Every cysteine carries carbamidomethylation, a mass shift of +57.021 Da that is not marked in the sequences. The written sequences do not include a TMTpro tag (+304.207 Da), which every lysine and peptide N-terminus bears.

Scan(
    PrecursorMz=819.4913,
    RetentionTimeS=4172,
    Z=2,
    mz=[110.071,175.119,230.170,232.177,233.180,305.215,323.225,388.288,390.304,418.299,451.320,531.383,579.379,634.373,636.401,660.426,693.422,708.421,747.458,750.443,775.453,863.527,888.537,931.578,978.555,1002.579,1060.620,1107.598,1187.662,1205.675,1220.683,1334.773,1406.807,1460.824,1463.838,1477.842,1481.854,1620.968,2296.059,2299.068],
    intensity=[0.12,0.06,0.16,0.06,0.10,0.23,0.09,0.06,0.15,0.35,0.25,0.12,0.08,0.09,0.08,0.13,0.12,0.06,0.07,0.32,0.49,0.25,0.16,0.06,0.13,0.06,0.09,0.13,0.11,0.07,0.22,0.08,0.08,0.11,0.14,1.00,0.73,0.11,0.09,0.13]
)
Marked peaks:
451.320 → y1
579.379 → y2
636.401 → y3
693.422 → y4
750.443 → y5
863.527 → y6
978.555 → y7
1107.598 → y8
1220.683 → y9
418.299 → b1
531.383 → b2
660.426 → b3
775.453 → b4
888.537 → b5
1002.579 → b7
1187.662 → b9
390.304 → a1
747.458 → a4
305.215 → cleaved tag
Proposed sequence: ILEDIGGGQK
Posterior probability: 0.99
Other candidates: none in contention
Modifications: only the fixed ones; Formula: C60[13C]14H126N14[15N]4O22; Mass error: +2.2 ppm; Termini: one end was not made by the enzyme; Residues the ladder does not order: none

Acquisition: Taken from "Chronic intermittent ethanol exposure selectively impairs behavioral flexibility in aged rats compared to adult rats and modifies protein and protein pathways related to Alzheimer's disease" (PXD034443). This sample is of Rattus norvegicus origin. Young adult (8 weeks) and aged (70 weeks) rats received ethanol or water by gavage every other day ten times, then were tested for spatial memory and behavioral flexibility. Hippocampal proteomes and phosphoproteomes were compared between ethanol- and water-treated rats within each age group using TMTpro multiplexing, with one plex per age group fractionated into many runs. Enzymatic digestion was performed using trypsin. Instrument | Q Exactive HF.